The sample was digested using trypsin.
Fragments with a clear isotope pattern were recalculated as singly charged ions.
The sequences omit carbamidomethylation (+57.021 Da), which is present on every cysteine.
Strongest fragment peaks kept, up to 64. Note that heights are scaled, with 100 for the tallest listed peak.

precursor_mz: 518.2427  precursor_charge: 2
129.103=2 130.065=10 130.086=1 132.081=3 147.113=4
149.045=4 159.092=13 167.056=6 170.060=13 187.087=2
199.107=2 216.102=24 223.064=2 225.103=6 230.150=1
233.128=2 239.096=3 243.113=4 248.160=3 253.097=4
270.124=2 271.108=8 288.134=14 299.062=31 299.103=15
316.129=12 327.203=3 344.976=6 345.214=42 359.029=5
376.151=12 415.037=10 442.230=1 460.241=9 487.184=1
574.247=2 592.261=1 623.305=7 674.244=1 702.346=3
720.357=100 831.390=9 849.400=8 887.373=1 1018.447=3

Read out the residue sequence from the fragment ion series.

Charge 2+ and m/z 518.2427 put the neutral mass of the precursor at 1034.471 Da.

y series | from C-terminus | start H2O + H+ (19.018):
y1 147.113: +128.095 = K
y2 248.160: +101.047 = T
y3 345.214: +97.054 = P
y4 460.241: +115.027 = D
y5 623.305: +163.064 = Y
y6 720.357: +97.052 = P
y7 849.400: +129.043 = E
Remaining mass between the last y ion and MH+: 186.08 = W

The matching peptide is WEPYDPTK; 1034.471 Da is its calculated mass.

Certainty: 0.99
Identified fragments:
y1-H2O	129.103
y1-NH3	130.086
y1	147.113
imm(W)	159.092
internal PT	199.107
y2-H2O	230.150
y2	248.160
a2	288.134
b2	316.129
y3-H2O	327.203
y3	345.214
internal PYD	376.151
y4-H2O	442.230
y4	460.241
internal PYDPT	574.247
y5	623.305
y6-H2O	702.346
y6	720.357
y7-H2O	831.390
y7	849.400